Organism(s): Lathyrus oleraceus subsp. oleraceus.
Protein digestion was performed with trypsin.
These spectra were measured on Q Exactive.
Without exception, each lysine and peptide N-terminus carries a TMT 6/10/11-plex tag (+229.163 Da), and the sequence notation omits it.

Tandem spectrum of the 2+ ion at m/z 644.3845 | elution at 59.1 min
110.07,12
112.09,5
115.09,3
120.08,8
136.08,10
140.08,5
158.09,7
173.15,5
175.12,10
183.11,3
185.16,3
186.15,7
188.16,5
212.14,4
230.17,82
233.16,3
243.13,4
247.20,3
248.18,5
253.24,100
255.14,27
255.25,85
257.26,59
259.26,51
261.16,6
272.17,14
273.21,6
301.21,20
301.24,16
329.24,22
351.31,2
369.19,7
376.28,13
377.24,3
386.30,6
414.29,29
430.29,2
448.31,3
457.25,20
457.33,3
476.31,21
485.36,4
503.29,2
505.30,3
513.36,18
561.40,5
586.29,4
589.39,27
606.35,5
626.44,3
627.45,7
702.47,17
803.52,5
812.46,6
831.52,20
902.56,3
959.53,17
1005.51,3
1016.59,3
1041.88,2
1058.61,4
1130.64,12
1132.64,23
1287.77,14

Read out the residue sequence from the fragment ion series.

The precursor m/z of 644.3845 at charge 2+ translates to a neutral mass of 1286.754 Da.

y series, read from the C-terminus, beginning at water plus a proton (19.018):
y1 175.12: +156.10 = R
y2 272.17: +97.05 = P
y4 457.25: +185.08 = a gap (could be A + N, or G + Q, in either order)
y5 586.29: +129.04 = E
y7 812.46: +226.17 = possibly L/I + L/I
y8 959.53: +147.07 = F
Spacing between the final y ion and MH+: 328.23 = V with the terminal +229.16

We read the b series from the N-terminus, starting from a proton (1.007):
b1 329.24: +328.23 = V with the terminal +229.16
b2 476.31: +147.07 = F
b3 589.39: +113.08 = L/I
b4 702.47: +113.08 = L/I
b5 831.52: +129.05 = E
b6 902.56: +71.04 = A
b7 1016.59: +114.03 = N
Last b ion to whole peptide (MH+, less water): 253.16 = a gap (could be P + R, in either order)

Calculated mass 1286.755 Da; matched peptide VFLLEANPR. The masses do not tell L from I, so that choice is not read from the ladders.

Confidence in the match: secure, 99%
Matched peaks: [(112.09, "imm(R-NH3)"), (120.08, "imm(F)"), (158.09, "y1-NH3"), (175.12, "y1"), (230.17, "whole tag"), (255.14, "y2-NH3"), (272.17, "y2"), (301.24, "a1"), (329.24, "b1"), (369.19, "y3-NH3"), (448.31, "a2"), (457.25, "y4"), (476.31, "b2"), (503.29, "internal FLLE"), (561.40, "a3"), (586.29, "y5"), (589.39, "b3"), (702.47, "b4"), (803.52, "a5"), (812.46, "y7"), (831.52, "b5"), (902.56, "b6"), (959.53, "y8"), (1016.59, "b7"), (1287.77, "p")]